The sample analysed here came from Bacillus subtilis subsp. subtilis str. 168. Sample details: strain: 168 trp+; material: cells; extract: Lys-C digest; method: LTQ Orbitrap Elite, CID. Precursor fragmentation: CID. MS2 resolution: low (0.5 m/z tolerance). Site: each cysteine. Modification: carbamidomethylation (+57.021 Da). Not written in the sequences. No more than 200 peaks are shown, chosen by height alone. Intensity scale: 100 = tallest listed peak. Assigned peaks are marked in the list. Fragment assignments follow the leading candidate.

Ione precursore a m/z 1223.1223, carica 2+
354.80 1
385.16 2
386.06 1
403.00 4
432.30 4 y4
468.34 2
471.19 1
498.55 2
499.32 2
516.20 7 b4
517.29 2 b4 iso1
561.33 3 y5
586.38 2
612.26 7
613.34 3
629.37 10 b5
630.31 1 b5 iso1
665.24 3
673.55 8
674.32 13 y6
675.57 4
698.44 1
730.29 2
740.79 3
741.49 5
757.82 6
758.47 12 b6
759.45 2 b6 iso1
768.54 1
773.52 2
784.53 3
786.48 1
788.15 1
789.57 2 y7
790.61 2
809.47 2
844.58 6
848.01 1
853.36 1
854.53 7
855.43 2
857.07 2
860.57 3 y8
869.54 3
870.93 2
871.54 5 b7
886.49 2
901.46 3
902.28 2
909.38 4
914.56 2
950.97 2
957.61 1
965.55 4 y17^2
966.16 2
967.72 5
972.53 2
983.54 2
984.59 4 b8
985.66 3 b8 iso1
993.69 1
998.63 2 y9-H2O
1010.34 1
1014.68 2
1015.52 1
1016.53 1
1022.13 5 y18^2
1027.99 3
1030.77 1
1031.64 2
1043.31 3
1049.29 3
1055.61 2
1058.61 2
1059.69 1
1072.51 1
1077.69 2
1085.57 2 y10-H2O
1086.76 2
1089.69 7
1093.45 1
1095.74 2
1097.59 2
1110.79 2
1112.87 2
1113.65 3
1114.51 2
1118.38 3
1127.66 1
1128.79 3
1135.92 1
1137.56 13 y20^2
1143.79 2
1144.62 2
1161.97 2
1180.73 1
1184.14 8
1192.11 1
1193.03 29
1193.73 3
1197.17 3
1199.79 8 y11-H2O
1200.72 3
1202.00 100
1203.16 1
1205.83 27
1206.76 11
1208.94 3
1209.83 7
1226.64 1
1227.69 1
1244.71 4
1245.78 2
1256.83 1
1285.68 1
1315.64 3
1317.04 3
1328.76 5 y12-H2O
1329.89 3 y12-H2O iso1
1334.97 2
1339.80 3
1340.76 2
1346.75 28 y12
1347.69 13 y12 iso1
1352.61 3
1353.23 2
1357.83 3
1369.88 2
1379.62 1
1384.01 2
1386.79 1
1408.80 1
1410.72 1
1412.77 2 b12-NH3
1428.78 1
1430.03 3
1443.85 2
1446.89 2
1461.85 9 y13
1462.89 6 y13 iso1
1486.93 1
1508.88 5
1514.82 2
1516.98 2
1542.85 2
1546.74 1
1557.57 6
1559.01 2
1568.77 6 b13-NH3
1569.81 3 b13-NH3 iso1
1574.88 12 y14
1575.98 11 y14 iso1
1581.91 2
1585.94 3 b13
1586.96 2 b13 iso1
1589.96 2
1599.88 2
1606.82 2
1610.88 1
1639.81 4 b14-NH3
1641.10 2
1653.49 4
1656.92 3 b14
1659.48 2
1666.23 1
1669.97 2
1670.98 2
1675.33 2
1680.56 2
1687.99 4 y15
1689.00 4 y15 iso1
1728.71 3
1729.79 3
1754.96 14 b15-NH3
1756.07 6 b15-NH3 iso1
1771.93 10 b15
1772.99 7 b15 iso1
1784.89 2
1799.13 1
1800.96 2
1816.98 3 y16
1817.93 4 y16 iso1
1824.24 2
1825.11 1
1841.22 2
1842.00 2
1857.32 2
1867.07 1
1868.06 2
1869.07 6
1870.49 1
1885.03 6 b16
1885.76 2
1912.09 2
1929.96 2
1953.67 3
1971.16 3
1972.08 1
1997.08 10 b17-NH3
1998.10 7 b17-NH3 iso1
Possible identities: {"(carb)-ETEILEILDENSRADLETIAK": "fairly confident, 90%"}
Molecular formula: C103H173N27O41; Matched intensity: 36%; Bonds covered: 13 of 20; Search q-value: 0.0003; Protein: Uncharacterized HTH-type transcriptional regulator YugG (yugG, O05236); Order not fixed by the main ion series: T2-E3, E10-R13, T18-K21